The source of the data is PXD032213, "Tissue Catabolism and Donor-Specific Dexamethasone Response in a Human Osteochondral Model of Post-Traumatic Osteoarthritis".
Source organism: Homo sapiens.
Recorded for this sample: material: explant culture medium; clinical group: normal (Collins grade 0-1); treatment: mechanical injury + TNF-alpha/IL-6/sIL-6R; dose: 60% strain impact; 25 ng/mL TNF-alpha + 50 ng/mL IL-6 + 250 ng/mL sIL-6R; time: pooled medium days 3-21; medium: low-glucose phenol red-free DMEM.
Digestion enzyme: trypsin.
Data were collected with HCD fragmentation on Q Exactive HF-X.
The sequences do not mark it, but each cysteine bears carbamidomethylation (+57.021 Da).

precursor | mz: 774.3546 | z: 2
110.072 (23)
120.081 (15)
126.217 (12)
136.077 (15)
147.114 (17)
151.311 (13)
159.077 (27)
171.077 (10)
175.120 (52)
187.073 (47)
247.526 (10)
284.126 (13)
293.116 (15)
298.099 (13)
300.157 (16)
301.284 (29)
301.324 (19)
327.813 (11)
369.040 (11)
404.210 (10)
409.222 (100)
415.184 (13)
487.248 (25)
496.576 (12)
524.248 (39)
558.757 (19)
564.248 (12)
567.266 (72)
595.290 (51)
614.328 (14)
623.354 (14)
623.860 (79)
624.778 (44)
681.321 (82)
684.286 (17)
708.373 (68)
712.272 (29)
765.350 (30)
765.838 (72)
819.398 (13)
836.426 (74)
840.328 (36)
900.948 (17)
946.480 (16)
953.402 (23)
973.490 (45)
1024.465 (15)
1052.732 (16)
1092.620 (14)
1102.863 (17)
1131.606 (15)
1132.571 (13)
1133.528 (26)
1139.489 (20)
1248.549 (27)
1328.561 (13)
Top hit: GELDCHQLADSFR 99%
Calculated mass: 1546.6834 Da
Precursor error: +7.2 ppm
Explained intensity: 70%
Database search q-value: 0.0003
Taxon: Homo sapiens
Explained peaks:
110.072 (23) = Imm-H
120.081 (15) = Imm-F
126.217 (12) = n/a
136.077 (15) = n/a
147.114 (17) = n/a
151.311 (13) = n/a
159.077 (27) = a2
171.077 (10) = n/a
175.120 (52) = y1
187.073 (47) = b2
247.526 (10) = n/a
284.126 (13) = n/a
293.116 (15) = n/a
298.099 (13) = internal CH
300.157 (16) = b3
301.284 (29) = n/a
301.324 (19) = n/a
327.813 (11) = n/a
369.040 (11) = n/a
404.210 (10) = n/a
409.222 (100) = y3
415.184 (13) = b4
487.248 (25) = y8^2
496.576 (12) = n/a
524.248 (39) = y4
558.757 (19) = y9-NH3^2
564.248 (12) = n/a
567.266 (72) = y9^2
595.290 (51) = y5
614.328 (14) = n/a
623.354 (14) = n/a
623.860 (79) = n/a
624.778 (44) = y10^2
681.321 (82) = y11^2
684.286 (17) = n/a
708.373 (68) = y6
712.272 (29) = b6
765.350 (30) = prec-H2O^2
765.838 (72) = prec-NH3^2
819.398 (13) = y7-NH3
836.426 (74) = y7
840.328 (36) = b7
900.948 (17) = n/a
946.480 (16) = n/a
953.402 (23) = n/a
973.490 (45) = y8
1024.465 (15) = b9
1052.732 (16) = n/a
1092.620 (14) = n/a
1102.863 (17) = n/a
1131.606 (15) = n/a
1132.571 (13) = n/a
1133.528 (26) = y9
1139.489 (20) = b10
1248.549 (27) = y10
1328.561 (13) = n/a